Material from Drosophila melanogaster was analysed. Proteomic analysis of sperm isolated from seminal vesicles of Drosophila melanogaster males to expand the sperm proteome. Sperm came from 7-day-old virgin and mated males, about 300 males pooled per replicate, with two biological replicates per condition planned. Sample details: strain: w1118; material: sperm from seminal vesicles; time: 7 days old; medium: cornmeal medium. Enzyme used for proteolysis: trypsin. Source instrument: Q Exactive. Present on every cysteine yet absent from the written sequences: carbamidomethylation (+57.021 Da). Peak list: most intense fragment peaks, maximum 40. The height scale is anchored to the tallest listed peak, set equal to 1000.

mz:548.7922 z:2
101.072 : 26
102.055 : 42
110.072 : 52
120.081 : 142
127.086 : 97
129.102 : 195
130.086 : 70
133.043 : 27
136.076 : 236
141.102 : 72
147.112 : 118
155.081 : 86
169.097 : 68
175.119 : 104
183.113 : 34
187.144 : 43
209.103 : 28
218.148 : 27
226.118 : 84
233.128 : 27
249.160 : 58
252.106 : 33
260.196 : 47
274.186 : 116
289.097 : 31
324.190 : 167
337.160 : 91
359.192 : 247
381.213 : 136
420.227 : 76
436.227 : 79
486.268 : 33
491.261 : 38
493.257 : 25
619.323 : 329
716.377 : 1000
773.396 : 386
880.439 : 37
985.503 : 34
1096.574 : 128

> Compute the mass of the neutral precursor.
1095.570 Da. Working: subtract the proton mass 1.00728 from the m/z, then multiply by 2.

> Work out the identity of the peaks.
{"Imm-Q": 101.072, "internal-GP-28": 127.086, "y1-18": 129.102, "y1-17": 130.086, "Imm-C(cam)": 133.043, "internal-PA-28": 141.102, "y1": 147.112, "internal-GP": 155.081, "internal-PA": 169.097, "a2": 183.113, "internal-GPA": 226.118, "y2": 260.196, "internal-GAC": 289.097, "b3": 324.190, "b4": 381.213, "y3": 420.227, "y4": 491.261, "y6": 619.323, "y7": 716.377, "y8": 773.396, "precursor": 1096.574}

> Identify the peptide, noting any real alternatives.
(pyro)-QVLGPAGACIK (prob. 0.99)

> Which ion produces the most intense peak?
Ion: y7. m/z: 716.377. Corresponds to the last 7 residues (PAGACIK), charge 1+.

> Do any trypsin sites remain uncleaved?
No missed sites.

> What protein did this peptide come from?
Pyruvate kinase (Pykl1, Q9VD23), residues 189 to 199 (other genes whose proteins hold it: 1).